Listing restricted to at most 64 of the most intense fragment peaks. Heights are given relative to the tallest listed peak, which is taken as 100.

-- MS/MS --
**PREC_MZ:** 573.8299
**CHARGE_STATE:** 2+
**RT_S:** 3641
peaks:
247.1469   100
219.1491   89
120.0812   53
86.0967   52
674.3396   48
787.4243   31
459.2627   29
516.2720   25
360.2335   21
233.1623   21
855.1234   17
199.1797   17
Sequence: VFILTGGPGTGK
P(correct): 0.90
Calculated monoisotopic mass: 1145.6445 Da
Error: +0.7 ppm
Cleavages seen: 5 of 11
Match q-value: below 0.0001
Species: Streptococcus pneumoniae
Measured neutral mass: 1145.645 Da
Peak annotations:
459.2627 y5
516.2720 y6
674.3396 y8
787.4243 y9
247.1469 b2
360.2335 b3
219.1491 a2
86.0967 Imm-L/I
120.0812 Imm-F

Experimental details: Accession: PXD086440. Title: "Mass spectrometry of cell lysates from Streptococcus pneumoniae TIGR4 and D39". The study covers Streptococcus pneumoniae TIGR4 and Streptococcus pneumoniae D39. The proteins underwent trypsin digestion. These spectra were measured on Q Exactive HF.